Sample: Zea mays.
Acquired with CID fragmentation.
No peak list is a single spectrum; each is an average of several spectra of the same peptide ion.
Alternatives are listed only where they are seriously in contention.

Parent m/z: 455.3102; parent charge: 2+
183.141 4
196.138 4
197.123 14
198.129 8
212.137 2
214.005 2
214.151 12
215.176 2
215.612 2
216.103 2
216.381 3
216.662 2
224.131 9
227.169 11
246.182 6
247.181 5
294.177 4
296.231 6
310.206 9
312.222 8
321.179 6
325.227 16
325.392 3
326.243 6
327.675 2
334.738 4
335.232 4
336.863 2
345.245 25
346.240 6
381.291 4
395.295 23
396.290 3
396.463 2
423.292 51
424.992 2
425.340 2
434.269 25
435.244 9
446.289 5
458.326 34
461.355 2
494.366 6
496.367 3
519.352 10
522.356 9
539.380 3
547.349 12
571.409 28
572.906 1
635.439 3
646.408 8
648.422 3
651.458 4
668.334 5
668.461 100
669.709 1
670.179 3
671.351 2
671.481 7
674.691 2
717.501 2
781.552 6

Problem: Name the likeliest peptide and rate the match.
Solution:
* QIPLIVVK, secure, 99%

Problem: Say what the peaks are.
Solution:
m/z 214.151: a2
m/z 227.169: LI internal
m/z 312.222: IVV internal
m/z 326.243: LIV internal
m/z 334.738: y6^2
m/z 345.245: y3
m/z 423.292: PLIV internal
m/z 434.269: b4-H2O
m/z 458.326: y4
m/z 522.356: PLIVV internal
m/z 547.349: b5-H2O
m/z 571.409: y5
m/z 668.461: y6
m/z 781.552: y7

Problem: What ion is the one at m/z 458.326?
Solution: The ion y4 accounts for m/z 458.326: the last 4 residues (IVVK), charge 1+.

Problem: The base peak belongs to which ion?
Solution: At m/z 668.461: y6, corresponding to the last 6 residues (PLIVVK), charge 1+.